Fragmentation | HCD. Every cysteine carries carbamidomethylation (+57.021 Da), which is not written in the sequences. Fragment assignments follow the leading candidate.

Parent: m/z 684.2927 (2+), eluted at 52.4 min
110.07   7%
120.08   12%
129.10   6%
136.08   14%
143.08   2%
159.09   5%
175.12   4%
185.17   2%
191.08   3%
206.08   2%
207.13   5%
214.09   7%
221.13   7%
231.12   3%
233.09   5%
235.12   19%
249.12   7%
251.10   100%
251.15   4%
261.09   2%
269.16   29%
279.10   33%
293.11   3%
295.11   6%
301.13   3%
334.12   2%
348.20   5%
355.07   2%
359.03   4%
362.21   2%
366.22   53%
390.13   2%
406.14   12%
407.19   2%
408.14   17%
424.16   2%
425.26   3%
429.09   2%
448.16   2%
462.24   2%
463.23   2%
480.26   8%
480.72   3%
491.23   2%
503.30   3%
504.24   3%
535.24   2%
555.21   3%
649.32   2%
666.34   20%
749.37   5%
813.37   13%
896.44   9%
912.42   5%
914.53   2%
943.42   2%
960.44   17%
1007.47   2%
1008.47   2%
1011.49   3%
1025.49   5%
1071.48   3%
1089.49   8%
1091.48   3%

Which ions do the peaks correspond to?
269.16 y2 +HL, 366.22 y3 +P, 480.26 y4 +N, 666.34 y5 +W, 813.37 y6 +M(+15.99), 407.19 y6++, 960.44 y7 +F, 480.72 y7++, 1089.49 y8 +E, 279.10 b2 +DY, 408.14 b3 +E, 555.21 b4 +F, 251.15 y2-H2O, 348.20 y3-H2O, 463.23 y4-NH3, 649.32 y5-NH3, 749.37 y6-CH4SO, 896.44 y7-CH4SO, 943.42 y7-NH3, 1025.49 y8-CH4SO, 1071.48 y8-H2O, 261.09 b2-H2O, 390.13 b3-H2O, 251.10 a2, 207.13 int(PH-CO), 235.12 int(PH), 293.11 int(YE), 295.11 int(FM(+15.99)), 301.13 int(WN), 334.12 int(M(+15.99)W), 406.14 int(EFM(+15.99)-H2O), 424.16 int(EFM(+15.99)), 448.16 int(M(+15.99)WN), 535.24 int(WNPH), 110.07 H immonium, 120.08 F immonium, 136.08 Y immonium, 159.09 W immonium

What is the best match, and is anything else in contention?
DYEFM(+15.99)WNPHL (confident)